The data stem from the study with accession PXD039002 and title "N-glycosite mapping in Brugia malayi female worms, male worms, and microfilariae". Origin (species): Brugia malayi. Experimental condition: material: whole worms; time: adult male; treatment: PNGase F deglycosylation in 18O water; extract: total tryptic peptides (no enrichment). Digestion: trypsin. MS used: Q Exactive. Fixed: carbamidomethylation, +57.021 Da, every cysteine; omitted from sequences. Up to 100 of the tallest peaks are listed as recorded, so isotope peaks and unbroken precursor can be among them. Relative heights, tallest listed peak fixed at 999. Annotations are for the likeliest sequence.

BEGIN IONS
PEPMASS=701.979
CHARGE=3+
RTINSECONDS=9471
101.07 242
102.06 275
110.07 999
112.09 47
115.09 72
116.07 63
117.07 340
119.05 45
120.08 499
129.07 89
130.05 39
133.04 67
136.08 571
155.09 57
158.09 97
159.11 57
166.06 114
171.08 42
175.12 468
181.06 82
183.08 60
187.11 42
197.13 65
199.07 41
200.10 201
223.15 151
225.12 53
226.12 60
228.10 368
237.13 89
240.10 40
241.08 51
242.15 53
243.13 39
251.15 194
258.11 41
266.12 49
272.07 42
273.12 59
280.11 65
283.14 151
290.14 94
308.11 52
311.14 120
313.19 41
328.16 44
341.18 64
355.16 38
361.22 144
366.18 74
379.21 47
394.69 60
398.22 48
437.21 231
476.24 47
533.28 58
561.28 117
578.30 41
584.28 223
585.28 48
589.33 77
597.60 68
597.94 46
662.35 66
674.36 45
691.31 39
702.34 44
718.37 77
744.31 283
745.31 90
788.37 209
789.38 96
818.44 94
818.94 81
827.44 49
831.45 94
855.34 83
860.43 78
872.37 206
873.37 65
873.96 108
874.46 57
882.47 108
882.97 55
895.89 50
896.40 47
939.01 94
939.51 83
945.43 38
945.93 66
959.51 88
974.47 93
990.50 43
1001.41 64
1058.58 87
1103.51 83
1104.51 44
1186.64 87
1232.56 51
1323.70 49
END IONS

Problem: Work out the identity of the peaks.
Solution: 101.07 immonium Q | 102.06 immonium E | 110.07 immonium H | 112.09 immonium R-NH3 | 120.08 immonium F | 133.04 immonium C(cam) | 136.08 immonium Y | 158.09 y1-NH3 | 175.12 y1 | 223.15 int. IH-CO | 240.10 int. EQ-H2O | 251.15 int. IH | 258.11 int. EQ | 273.12 y2-NH3 | 280.11 int. CF-CO | 283.14 a2 | 290.14 y2 | 308.11 int. CF | 311.14 b2 | 366.18 int. HID | 398.22 int. FIH | 437.21 y3 | 533.28 a4 | 561.28 b4 | 584.28 y4 | 585.28 y4+i | 674.36 b5 | 744.31 y5 | 745.31 y5+i | 789.38 b6 | 855.34 y6-NH3 | 860.43 b7 | 872.37 y6 | 873.37 y6+i | 974.47 b8 | 1001.41 y7 | 1103.51 b9 | 1104.51 b9+i | 1232.56 b10

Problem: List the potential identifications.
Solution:
- YFIHIDANEEQCFFDR (prob. 99%)

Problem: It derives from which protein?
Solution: BMA-SEL-9 (bma-sel-9, A0A1U7F459), residues 18 to 33.

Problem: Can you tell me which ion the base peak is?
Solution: Identity of m/z 110.07: immonium H - the immonium ion of histidine.

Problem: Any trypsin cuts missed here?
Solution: None were missed.

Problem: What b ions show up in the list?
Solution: b2, b4, b5, b6, b7, b8, b9 and b10.